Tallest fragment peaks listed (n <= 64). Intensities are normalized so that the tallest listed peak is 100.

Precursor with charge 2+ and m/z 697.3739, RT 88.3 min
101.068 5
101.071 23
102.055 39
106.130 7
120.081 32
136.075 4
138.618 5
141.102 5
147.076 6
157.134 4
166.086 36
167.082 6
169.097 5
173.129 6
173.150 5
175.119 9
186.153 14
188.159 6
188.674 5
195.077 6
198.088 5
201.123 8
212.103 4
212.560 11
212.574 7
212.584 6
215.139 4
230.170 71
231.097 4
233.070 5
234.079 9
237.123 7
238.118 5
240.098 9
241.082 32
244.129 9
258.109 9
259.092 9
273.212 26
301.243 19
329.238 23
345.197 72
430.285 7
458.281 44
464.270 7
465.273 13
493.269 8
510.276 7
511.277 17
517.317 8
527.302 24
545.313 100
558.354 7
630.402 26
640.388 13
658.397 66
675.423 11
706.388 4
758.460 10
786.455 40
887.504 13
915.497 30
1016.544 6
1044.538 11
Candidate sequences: {"(+229.16)-VESLQEEIAF": "99%"}
Modified residues: a TMT 6/10/11-plex tag on the N-terminus
Formula: C60[13C]4H101N12[15N]O21
Bond coverage: 9 of 9
Protein match: Vimentin (VIM, P08670)
Taxon: Homo sapiens
Fragment annotation: 101.071 = Q immonium | 102.055 = E immonium | 120.081 = F immonium | 166.086 = y1 | 173.129 = internal SL-CO | 201.123 = internal SL | 230.170 = whole tag | 231.097 = internal EE-CO | 237.123 = y2 | 240.098 = internal QE-H2O | 241.082 = internal EE-H2O | 258.109 = internal QE | 259.092 = internal EE | 301.243 = a1 | 329.238 = b1 | 430.285 = a2 | 458.281 = b2 | 517.317 = a3 | 527.302 = b3-H2O | 545.313 = b3 | 630.402 = a4 | 640.388 = b4-H2O | 658.397 = b4 | 758.460 = a5 | 786.455 = b5 | 887.504 = a6 | 915.497 = b6 | 1016.544 = a7 | 1044.538 = b7

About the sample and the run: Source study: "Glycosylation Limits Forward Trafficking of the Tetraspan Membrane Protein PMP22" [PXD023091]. Organism(s): Homo sapiens. Conditions of this sample: strain: HEK293; material: cell lysate; treatment: anti-myc co-immunoprecipitation (PMP22 bait); extract: anti-myc immunoprecipitate; method: TMT 6-plex, MudPIT LC-MS/MS. The digest was prepared with trypsin. MS/MS fragmentation: HCD.